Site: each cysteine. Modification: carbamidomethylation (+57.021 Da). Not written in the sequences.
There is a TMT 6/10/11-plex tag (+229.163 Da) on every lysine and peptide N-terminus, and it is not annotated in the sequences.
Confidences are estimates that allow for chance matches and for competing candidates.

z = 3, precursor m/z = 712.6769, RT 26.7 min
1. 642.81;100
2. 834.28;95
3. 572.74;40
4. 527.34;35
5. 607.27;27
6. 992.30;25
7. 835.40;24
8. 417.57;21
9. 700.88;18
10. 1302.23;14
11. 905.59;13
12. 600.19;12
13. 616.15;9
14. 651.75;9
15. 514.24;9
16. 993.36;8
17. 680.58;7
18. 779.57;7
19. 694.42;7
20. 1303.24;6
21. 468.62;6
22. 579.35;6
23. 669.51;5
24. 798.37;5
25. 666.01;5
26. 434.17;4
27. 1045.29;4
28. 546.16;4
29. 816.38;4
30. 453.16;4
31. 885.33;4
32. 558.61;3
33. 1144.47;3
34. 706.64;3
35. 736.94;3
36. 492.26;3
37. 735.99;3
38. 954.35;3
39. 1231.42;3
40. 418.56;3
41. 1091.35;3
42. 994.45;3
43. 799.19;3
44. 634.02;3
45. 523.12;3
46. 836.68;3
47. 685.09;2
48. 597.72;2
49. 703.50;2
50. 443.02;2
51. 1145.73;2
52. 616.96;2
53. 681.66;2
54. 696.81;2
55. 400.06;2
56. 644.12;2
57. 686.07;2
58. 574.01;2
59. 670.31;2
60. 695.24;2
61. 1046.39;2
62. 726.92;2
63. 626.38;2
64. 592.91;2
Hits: {"QNQPTSCVSAPASSETSR": "99%"}
Modified residues: only the fixed ones; Calculated mass: 2135.0116 Da; Precursor mass error: -1.3 ppm; Explained intensity: 73%; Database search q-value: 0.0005; Protein match: E3 SUMO-protein ligase RanBP2 (Ranbp2, Q9ERU9)
Identified fragments:
1. 642.81;100 [b10-H2O++]
2. 834.28;95 [y8+]
3. 572.74;40 [b8++]
4. 527.34;35 [unknown]
5. 607.27;27 [b9-H2O++]
6. 992.30;25 [y10+]
7. 835.40;24 [y8+ M+1]
8. 417.57;21 [y8++]
9. 700.88;18 [unknown]
10. 1302.23;14 [b10+]
11. 905.59;13 [y9+]
12. 600.19;12 [b3+]
13. 616.15;9 [b9++]
14. 651.75;9 [b10++]
15. 514.24;9 [unknown]
16. 993.36;8 [y10+ M+1]
17. 680.58;7 [unknown]
18. 779.57;7 [unknown]
19. 694.42;7 [unknown]
20. 1303.24;6 [b10+ M+1]
21. 468.62;6 [unknown]
22. 579.35;6 [y5+]
23. 669.51;5 [unknown]
24. 798.37;5 [b5+]
25. 666.01;5 [unknown]
26. 434.17;4 [unknown]
27. 1045.29;4 [b7+]
28. 546.16;4 [y11++]
29. 816.38;4 [unknown]
30. 453.16;4 [y9++]
31. 885.33;4 [b6+]
32. 558.61;3 [unknown]
33. 1144.47;3 [b8+]
34. 706.64;3 [unknown]
35. 736.94;3 [unknown]
36. 492.26;3 [y4+]
37. 735.99;3 [b12++]
38. 954.35;3 [unknown]
39. 1231.42;3 [b9+]
40. 418.56;3 [unknown]
41. 1091.35;3 [y11+]
42. 994.45;3 [unknown]
43. 799.19;3 [b5+ M+1]
44. 634.02;3 [unknown]
45. 523.12;3 [unknown]
46. 836.68;3 [unknown]
47. 685.09;2 [unknown]
48. 597.72;2 [unknown]
49. 703.50;2 [unknown]
50. 443.02;2 [unknown]
51. 1145.73;2 [unknown]
52. 616.96;2 [unknown]
53. 681.66;2 [unknown]
54. 696.81;2 [unknown]
55. 400.06;2 [unknown]
56. 644.12;2 [unknown]
57. 686.07;2 [unknown]
58. 574.01;2 [unknown]
59. 670.31;2 [unknown]
60. 695.24;2 [unknown]
61. 1046.39;2 [b7+ M+1]
62. 726.92;2 [unknown]
63. 626.38;2 [unknown]
64. 592.91;2 [unknown]

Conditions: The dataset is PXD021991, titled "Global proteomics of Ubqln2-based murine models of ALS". Species in the dataset: Homo sapiens and Mus musculus. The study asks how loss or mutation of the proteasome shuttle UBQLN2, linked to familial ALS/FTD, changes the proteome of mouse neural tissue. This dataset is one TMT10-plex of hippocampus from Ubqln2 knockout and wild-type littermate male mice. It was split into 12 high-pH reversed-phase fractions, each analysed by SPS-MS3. Recorded for this sample: material: hippocampus; tmt channels: Ubqln2 knockout and wild type littermates mixed; method: TMT10-plex SPS-MS3, Orbitrap Fusion; fraction: 6. Proteins were digested with trypsin. Fragmented by CID. MS2 resolution: low (0.5 m/z tolerance).